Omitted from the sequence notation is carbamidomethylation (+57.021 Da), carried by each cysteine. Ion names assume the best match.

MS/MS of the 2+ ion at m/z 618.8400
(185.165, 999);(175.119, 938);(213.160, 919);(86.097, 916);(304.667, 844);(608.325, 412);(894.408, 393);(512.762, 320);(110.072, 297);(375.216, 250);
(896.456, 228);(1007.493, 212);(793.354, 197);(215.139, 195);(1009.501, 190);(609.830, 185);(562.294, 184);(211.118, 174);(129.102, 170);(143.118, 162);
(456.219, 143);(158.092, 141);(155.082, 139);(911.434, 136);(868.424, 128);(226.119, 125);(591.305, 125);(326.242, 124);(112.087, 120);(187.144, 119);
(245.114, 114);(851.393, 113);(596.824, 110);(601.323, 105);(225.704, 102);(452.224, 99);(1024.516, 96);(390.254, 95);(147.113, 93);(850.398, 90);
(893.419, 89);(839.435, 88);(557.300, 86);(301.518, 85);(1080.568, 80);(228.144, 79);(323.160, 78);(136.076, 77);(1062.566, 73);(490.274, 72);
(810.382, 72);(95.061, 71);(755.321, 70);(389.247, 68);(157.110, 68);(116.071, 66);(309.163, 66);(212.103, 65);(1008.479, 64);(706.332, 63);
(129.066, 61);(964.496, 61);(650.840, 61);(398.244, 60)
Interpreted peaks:
m/z 86.097: immonium L/I
m/z 112.087: immonium R-NH3
m/z 136.076: immonium Y
m/z 157.110: y1-H2O
m/z 158.092: y1-NH3
m/z 175.119: y1
m/z 185.165: a2
m/z 187.144: int(IT-CO)
m/z 213.160: b2
m/z 215.139: int(IT)
m/z 304.667: y5++
m/z 326.242: b3
m/z 456.219: y8++
m/z 512.762: y9++
m/z 562.294: y10++
m/z 591.305: y5-NH3
m/z 608.325: y5
m/z 609.830: precursor-H2O++
m/z 706.332: y6-NH3
m/z 793.354: y7-NH3
m/z 810.382: y7
m/z 893.419: y8-H2O
m/z 894.408: y8-NH3
m/z 911.434: y8
m/z 1007.493: y9-NH3
m/z 1024.516: y9
m/z 1062.566: b10
Candidate: LVITSDGGYRR, 0.99
Modified residues: none; Elemental formula: C53H89N17O17; Theoretical neutral mass: 1235.6622 Da; Intensity explained: 67%; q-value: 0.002; Precursor neutral mass: 1235.665 Da; Residues the ladder does not order: S5-D6, G7-R10

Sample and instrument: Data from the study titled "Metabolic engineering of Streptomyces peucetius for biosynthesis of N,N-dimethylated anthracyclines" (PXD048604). The sample material stems from Streptomyces peucetius subsp. caesius. Protein digestion was performed with trypsin. The measurements used Q Exactive HF as the mass spectrometer and HCD for fragmentation.